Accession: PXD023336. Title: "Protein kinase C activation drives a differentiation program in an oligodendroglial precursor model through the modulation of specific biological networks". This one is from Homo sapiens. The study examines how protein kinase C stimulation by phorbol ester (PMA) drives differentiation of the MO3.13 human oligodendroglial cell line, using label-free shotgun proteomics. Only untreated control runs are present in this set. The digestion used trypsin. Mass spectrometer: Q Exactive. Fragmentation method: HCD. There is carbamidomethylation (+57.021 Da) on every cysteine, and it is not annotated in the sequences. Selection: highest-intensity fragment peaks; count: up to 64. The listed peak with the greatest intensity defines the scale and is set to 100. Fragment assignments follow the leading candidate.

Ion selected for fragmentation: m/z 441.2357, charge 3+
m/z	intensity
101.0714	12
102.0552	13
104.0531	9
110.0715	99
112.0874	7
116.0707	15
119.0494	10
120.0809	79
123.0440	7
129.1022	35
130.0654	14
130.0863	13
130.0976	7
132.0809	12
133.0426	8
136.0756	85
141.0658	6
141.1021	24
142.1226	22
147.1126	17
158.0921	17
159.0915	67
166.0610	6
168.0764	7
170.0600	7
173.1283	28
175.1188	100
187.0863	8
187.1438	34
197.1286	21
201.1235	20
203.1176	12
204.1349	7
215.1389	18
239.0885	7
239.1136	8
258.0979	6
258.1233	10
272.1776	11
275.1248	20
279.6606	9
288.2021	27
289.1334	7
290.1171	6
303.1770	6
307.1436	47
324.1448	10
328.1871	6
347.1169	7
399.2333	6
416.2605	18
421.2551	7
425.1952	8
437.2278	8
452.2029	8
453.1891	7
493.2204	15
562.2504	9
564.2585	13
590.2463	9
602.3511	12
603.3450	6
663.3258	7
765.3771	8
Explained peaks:
y1 175.1188
y2 303.1770
y3 416.2605
y4 602.3511
y3-NH3 399.2333
b2-H2O 168.0764
b4-H2O 452.2029
b4-NH3 453.1891
b5-NH3 590.2463
a1 101.0714
a2 158.0921
internal HLW 437.2278
immonium H 110.0715
immonium R-NH3 112.0874
immonium F 120.0809
immonium W 159.0915
Proposed peptide: QGFHHLWLQR (confidence 90%)
Molecular formula: C62H88N20O13; Calculated monoisotopic mass: 1320.6840 Da; Mass error: +1.0 ppm; Backbone bonds with an ion: 4 of 9; Source protein: U3 small nucleolar RNA-associated protein 4 homolog (UTP4, Q969X6); Residues: 570-579; Taxon: Homo sapiens; Measured neutral mass: 1320.685 Da